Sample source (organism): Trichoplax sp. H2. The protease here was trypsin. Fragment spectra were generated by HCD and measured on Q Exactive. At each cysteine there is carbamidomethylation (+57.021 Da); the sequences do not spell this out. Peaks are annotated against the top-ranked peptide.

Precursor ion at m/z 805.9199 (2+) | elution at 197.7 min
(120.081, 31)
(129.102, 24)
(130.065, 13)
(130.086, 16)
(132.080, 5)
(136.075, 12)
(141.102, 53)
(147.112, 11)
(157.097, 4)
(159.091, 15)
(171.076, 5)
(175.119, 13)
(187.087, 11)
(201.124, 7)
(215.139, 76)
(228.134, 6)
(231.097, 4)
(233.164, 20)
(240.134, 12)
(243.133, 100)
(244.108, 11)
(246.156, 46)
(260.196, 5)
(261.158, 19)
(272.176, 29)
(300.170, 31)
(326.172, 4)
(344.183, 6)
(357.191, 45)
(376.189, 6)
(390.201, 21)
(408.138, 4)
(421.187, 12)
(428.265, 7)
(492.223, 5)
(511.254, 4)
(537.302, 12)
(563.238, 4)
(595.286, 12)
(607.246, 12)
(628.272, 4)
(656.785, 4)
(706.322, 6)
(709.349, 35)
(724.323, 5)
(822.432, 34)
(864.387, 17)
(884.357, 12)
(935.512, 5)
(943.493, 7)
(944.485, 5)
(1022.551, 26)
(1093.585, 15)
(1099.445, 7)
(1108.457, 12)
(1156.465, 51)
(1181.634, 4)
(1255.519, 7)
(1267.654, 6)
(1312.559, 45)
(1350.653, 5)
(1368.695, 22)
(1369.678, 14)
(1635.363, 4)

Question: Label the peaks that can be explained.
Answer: y1 +K (147.112), y2 +L (260.196), y4 +NY (537.302), y6 +GD (709.349), y7 +I (822.432), y8 +I (935.512), y9 +S (1022.551), y10 +A (1093.585), y12 +SS (1267.654), y13 +T (1368.695), b2 +LE (243.133), b3 +T (344.183), y1-H2O (129.102), y1-NH3 (130.086), b3-H2O (326.172), a2 (215.139), Imm-Y (136.075)

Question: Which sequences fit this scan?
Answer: LETSSASIIGDNYLK 0.99
Probable second peptide in the scan: IWGVGSQCESFDAR, 2+, precursor 806.36. Ions: y1 (175.119), y2 (246.156), b2 (300.170), b3 (357.191), y6 (724.323), y7 (884.357), y9 (1099.445), y10 (1156.465), y12 (1312.559)